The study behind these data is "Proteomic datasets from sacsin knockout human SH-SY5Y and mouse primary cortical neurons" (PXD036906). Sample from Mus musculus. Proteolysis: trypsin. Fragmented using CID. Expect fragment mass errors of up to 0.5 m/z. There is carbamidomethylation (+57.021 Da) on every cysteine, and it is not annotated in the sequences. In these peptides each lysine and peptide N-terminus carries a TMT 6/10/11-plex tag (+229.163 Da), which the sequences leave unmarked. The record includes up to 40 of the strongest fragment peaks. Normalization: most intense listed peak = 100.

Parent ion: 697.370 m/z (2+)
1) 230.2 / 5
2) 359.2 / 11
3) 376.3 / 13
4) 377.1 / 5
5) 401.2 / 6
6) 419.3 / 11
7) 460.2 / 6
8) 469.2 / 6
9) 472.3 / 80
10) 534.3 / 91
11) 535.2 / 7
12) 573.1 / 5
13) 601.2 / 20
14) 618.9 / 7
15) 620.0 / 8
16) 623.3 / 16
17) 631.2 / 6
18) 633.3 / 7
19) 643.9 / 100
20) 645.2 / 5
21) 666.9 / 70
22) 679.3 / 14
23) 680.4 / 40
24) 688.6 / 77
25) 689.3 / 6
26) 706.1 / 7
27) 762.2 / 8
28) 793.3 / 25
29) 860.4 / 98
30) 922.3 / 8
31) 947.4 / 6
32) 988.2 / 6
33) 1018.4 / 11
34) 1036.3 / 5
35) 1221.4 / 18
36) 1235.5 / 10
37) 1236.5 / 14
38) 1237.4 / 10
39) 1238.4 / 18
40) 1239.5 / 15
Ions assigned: 359.2 y1-NH3, 376.3 y1, 401.2 b2, 472.3 b3, 534.3 y3, 535.2 y3 isotope, 601.2 b4, 688.6 precursor-H2O^2, 793.3 y6, 860.4 b7, 922.3 y7, 947.4 b8, 1018.4 b9
ID: GNAESGDSAK, very strong, 99%
Modifications: only the fixed ones
Formula: C51[13C]8H98N14[15N]2O22
Monoisotopic mass: 1392.7251 Da
Explained intensity: 51%
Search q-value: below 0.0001
From protein: SR-related and CTD-associated factor 4 (Scaf4, Q7TSH6)
Protein positions: 833-842
Species: Mus musculus
Precursor neutral mass: 1392.725 Da
Order taken from the database: G1-N2, S5-D7